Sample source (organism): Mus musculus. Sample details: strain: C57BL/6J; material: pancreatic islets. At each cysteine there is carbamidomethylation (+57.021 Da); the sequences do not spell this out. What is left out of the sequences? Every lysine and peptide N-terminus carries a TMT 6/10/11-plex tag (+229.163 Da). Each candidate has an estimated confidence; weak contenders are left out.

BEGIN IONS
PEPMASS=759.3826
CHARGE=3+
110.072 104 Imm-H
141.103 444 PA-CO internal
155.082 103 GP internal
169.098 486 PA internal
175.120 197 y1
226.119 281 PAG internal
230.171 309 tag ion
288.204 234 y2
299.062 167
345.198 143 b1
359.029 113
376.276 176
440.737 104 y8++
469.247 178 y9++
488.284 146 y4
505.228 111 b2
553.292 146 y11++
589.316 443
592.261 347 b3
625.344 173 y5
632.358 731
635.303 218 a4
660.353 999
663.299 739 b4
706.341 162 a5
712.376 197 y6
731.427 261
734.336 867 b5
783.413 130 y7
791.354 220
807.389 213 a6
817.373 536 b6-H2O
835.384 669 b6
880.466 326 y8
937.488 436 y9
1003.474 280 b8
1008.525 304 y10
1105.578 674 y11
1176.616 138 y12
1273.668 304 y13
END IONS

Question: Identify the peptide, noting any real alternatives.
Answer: N(+0.98)CSAATPAPAPAGPASHAELR (very high)